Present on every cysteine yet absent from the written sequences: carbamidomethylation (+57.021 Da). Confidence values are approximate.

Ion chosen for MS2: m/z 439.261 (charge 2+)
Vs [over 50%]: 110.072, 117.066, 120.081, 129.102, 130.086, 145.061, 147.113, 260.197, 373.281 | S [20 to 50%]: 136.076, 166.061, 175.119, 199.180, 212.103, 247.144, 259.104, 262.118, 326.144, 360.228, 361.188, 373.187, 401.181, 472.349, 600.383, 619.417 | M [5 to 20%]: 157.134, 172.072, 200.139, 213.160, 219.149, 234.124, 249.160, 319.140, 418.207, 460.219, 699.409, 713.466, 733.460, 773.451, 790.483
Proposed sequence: SGNFVLLK [0.99]
Modifications: none; Molecular formula: C41H68N10O11; Explained intensity: 68%; Bonds covered: 7 of 7; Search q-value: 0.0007; Order not shown by the fragments: none
Annotation:
| m/z | ion |
|---|---|
| 147.113 | y1 |
| 260.197 | y2 |
| 373.281 | y3 |
| 472.349 | y4 |
| 619.417 | y5 |
| 733.460 | y6 |
| 790.483 | y7 |
| 145.061 | b2 |
| 259.104 | b3 |
| 129.102 | y1-H2O |
| 130.086 | y1-NH3 |
| 773.451 | y7-NH3 |
| 117.066 | a2 |
| 172.072 | int GN |
| 213.160 | int VL |
| 219.149 | int FV-CO |
| 234.124 | int NF-CO |
| 247.144 | int FV |
| 262.118 | int NF |
| 319.140 | int GNF |
| 360.228 | int FVL |
| 361.188 | int NFV |
| 418.207 | int GNFV |
| 120.081 | imm. F |

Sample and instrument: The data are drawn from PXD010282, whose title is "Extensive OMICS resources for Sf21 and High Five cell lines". Species listed for the study: Spodoptera frugiperda and Trichoplusia ni. Experimental condition: strain: Sf21; material: cells; extract: tryptic peptides, high pH reversed-phase prefractionated; method: MaxQuant Andromeda peak list, HCD FTMS. Proteolytic enzyme: trypsin. These are deconvoluted peaks, so an ion of higher charge, the precursor included, can appear at its 1+ m/z.